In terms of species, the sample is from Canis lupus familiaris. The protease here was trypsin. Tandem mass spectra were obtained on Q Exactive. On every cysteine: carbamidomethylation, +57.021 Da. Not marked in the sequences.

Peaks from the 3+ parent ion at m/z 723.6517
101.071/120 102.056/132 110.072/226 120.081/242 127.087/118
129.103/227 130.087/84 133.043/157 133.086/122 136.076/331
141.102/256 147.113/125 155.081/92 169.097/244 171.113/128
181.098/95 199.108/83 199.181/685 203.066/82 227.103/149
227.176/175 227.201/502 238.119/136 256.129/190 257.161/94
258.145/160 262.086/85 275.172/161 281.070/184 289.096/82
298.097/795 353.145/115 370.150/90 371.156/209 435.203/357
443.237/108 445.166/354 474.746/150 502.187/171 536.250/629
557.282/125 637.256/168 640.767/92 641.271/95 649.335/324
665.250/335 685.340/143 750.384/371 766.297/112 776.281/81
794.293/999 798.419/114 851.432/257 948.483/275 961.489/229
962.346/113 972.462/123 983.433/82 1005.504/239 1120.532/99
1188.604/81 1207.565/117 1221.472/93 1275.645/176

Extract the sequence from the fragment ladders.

The precursor at m/z 723.6517 with charge 3+ has a neutral mass of 2167.933 Da.

y ions, from the C-terminus, starting at water plus a proton (19.018):
y1 147.113: +128.095 = K
y2 275.172: +128.059 = Q
y3 435.203: +160.031 = C(+57.02)
y4 536.250: +101.047 = T
y5 649.335: +113.085 = L/I
y6 750.384: +101.049 = T
y7 851.432: +101.048 = T
y8 948.483: +97.051 = P
y9 1005.504: +57.021 = G
y10 1120.532: +115.028 = D
y11 1207.565: +87.033 = S
MH+ exceeds the last y ion by 961.38, corresponding to residues left unassigned

The b ions, taken from the N-terminus, build up from a proton (1.007):
b2 298.097: +297.090 = possibly C(+57.02) + H (order not shown)
b3 445.166: +147.069 = F
b4 502.187: +57.021 = G
b5 665.250: +163.063 = Y
b6 794.293: +129.043 = E
b? 1221.472: +427.179 = residues left unassigned

From b 794.293, y 1207.565 and the neutral mass: 168.09 = possibly A + P (order not shown)

Partial sequence: [297.090 Da]FGYE[168.09 Da]SDGPTTLTCQK. Any L could be I.

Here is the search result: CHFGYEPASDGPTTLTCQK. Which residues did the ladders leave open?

- C[+57.0215]H: calculated 297.090, observed 297.090
- PA: calculated 168.090, observed 168.09
The whole peptide comes to 2167.930 Da, against 2167.933 measured.

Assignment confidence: 99%
Peak labels: 147.113: y(1) | 275.172: y(2) | 435.203: y(3) | 536.250: y(4) | 649.335: y(5) | 750.384: y(6) | 851.432: y(7) | 948.483: y(8) | 474.746: y(8)++ | 1005.504: y(9) | 1120.532: y(10) | 1207.565: y(11) | 298.097: b(2) | 445.166: b(3) | 502.187: b(4) | 665.250: b(5) | 794.293: b(6) | 1221.472: b(11) | 129.103: y(1)-H2O | 130.087: y(1)-NH3 | 257.161: y(2)-H2O | 258.145: y(2)-NH3 | 776.281: b(6)-H2O | 133.043: a(1) | 637.256: a(5) | 766.297: a(6) | 127.087: internal-GP-CO | 141.102: internal-PA-CO | 155.081: internal-GP | 169.097: internal-PA | 171.113: internal-PT-CO | 181.098: internal-PT-H2O | 199.108: internal-PT | 203.066: internal-SD | 227.103: internal-EP | 238.119: internal-PAS-H2O | 256.129: internal-PAS | 262.086: internal-TC | 289.096: internal-CQ | 371.156: internal-PASD | 101.071: Q immonium | 102.056: E immonium | 110.072: H immonium | 120.081: F immonium | 136.076: Y immonium
Likely interfering peptide: LISVDTEHSNIYLQNGPNR, charge 3, m/z 724.03; its peaks: 227.176: b(2) | 443.237: y(4) | 557.282: y(5) | 685.340: y(6) | 798.419: y(7) | 961.489: y(8) | 1275.645: y(11)